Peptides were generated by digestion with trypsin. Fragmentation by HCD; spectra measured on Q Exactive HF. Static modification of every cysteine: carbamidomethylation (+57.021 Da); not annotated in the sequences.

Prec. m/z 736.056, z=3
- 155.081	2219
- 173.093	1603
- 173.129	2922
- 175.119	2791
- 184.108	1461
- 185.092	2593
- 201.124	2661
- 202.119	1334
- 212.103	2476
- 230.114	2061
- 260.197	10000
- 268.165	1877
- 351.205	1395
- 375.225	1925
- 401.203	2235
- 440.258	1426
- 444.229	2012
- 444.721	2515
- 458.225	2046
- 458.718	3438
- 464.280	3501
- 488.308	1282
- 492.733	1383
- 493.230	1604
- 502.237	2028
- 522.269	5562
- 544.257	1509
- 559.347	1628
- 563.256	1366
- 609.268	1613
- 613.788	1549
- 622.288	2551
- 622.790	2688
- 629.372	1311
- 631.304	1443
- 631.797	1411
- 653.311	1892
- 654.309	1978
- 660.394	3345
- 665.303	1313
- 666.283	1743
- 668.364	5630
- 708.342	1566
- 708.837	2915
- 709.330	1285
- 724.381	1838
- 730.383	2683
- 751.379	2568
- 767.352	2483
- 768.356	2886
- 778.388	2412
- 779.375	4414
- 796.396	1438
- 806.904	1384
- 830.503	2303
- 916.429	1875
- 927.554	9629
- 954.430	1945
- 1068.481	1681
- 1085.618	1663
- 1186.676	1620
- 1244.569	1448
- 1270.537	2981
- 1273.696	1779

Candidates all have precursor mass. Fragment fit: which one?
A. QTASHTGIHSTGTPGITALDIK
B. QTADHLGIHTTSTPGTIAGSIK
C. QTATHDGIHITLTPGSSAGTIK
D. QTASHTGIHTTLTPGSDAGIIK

Choose A, QTASHTGIHSTGTPGITALDIK.

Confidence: 99%
Peak identities:
mz,ion
260.197,y_2
375.225,y_3
488.308,y_4
559.347,y_5
660.394,y_6
830.503,y_8
927.554,y_9
464.280,y_9^2
1085.618,y_11
1186.676,y_12
1273.696,y_13
230.114,b_2
796.396,b_8
212.103,b_2-H2O
609.268,b_6-NH3
665.303,b_7-H2O
666.283,b_7-NH3
778.388,b_8-H2O
779.375,b_8-NH3
916.429,b_9-NH3
458.225,b_9-H2O^2
458.718,b_9-NH3^2
502.237,b_10-NH3^2
631.304,b_13-H2O^2
631.797,b_13-NH3^2
708.342,b_15-H2O^2
708.837,b_15-NH3^2
202.119,a_2
730.383,precursor-NH3^3
155.081,int(PG)
173.093,int(TA)
268.165,int(PGI)
401.203,int(TALD)